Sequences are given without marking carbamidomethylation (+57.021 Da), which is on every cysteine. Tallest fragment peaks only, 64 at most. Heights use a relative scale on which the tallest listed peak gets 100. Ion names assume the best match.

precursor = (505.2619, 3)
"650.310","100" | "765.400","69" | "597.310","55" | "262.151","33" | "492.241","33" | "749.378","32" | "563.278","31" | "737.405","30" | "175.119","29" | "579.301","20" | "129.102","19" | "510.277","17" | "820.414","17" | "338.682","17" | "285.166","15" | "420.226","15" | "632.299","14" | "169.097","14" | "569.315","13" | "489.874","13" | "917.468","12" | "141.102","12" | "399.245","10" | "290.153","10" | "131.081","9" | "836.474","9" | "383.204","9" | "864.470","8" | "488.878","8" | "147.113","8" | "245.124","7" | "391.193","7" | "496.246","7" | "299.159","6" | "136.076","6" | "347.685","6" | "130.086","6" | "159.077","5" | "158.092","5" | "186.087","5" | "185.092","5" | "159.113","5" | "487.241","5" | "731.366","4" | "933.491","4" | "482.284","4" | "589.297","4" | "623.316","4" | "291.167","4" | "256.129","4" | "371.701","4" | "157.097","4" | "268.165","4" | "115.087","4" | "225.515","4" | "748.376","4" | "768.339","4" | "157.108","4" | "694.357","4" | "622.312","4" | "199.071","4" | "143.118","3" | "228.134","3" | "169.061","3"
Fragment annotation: y1 +R (175.119) | y2 +S (262.151) | y3 +E (391.193) | y4 +T (492.241) | y5 +A (563.278) | y6 +S (650.310) | y7 +V (749.378) | y8 +A (820.414) | y9 +P (917.468) | b2 +RQ (285.166) | b4 +PQ (510.277) | b5 +S (597.310) | b5^2 (299.159) | b6 +P (694.357) | b6^2 (347.685) | b7 +A (765.400) | b7^2 (383.204) | b8 +V (864.470) | y1-18 (157.108) | y1-17 (158.092) | y2-17 (245.124) | y6-18 (632.299) | y7-18 (731.366) | b5-18 (579.301) | b5-18^2 (290.153) | b6-18^2 (338.682) | b7-17 (748.376) | b9-18 (933.491) | a4 (482.284) | a5 (569.315) | a7 (737.405) | a8 (836.474) | internal SA-28 (131.081) | internal PA-28 (141.102) | internal SP-28 (157.097) | internal SA (159.077) | internal PA (169.097) | internal SP (185.092) | internal SPA (256.129) | internal PAV (268.165)
Candidate sequences:
  RQPQSPAVSATESR - very strong
Modifications: none
Formula: C61H104N22O23
Monoisotopic mass: 1512.7645 Da
Precursor mass error: -0.4 ppm
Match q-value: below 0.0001
Precursor neutral mass: 1512.764 Da

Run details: The sample: organism: Arabidopsis thaliana; strain: Col-0; material: purified chloroplasts from rosette leaves; time: about 9 weeks after sowing; medium: potting mix, short day (10 h light); extract: PreOmics iST lysis, S-trap tryptic digest. For digestion, trypsin was used. Acquired on Q Exactive HF with HCD.